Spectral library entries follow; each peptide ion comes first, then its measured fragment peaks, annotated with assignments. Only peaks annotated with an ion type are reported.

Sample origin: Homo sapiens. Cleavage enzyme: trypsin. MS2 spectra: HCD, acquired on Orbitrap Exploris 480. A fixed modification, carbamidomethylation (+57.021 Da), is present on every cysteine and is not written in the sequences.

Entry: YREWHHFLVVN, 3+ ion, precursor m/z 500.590
(110.071 188) (immonium H)
(116.034 26) (y1-NH3)
(120.080 82) (immonium F)
(133.060 961) (y1)
(136.076 28) (immonium Y)
(215.103 38) (y2-NH3)
(232.129 86) (y2)
(261.160 25) (internal FL)
(285.135 23) (internal HF)
(398.219 21) (internal HFL)
(455.208 511) (b6++)
(497.286 26) (internal HFLV)
(528.742 925) (b7++)
(576.279 26) (b8-H2O++)
(585.284 999) (b8++)
(634.818 426) (b9++)
(744.355 30) (a5)
(772.349 255) (b5)
(909.404 75) (b6)
Probability: 0.99